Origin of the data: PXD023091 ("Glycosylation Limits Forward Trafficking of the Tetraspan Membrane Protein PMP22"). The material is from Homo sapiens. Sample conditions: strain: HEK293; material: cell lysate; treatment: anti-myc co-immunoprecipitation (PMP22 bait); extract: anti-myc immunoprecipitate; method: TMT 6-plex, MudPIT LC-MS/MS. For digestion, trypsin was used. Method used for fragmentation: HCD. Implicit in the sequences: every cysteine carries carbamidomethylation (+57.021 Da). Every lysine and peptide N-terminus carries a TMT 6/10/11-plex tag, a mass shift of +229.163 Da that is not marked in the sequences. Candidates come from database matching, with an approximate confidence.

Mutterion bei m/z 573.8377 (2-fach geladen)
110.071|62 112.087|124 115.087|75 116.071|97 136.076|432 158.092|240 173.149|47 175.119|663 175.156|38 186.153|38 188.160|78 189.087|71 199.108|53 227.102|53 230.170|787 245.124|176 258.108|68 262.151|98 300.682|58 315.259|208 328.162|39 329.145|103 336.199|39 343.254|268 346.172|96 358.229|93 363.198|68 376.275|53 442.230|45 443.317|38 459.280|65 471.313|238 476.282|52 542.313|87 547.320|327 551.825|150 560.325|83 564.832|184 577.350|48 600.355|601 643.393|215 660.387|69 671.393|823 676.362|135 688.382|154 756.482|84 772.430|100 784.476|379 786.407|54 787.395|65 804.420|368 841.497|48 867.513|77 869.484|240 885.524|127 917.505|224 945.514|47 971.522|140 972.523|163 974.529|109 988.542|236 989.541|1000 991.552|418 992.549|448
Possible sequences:
- LQEALTSR (almost certain)
PTMs: only the fixed ones
Matched intensity: 57%
Cleavages seen: 7 of 7
Organism: Homo sapiens
Measured neutral mass: 1145.661 Da
Residues the ladder does not order: none
Peak labels: y1 175.119; y2 262.151; y3 363.198; y4 476.282; y5 547.320; y6 676.362; y7 804.420; b1 343.254; b2 471.313; b3 600.355; b4 671.393; b5 784.476; b6 885.524; y1-NH3 158.092; y2-NH3 245.124; y3-NH3 346.172; y7-H2O 786.407; y7-NH3 787.395; b6-H2O 867.513; a1 315.259; a2 443.317; a4 643.393; a5 756.482; precursor-H2O++ 564.832; internal TS 189.087; internal QE 258.108; internal QEA 329.145; internal QEAL 442.230; imm R-NH3 112.087; tag ion 230.170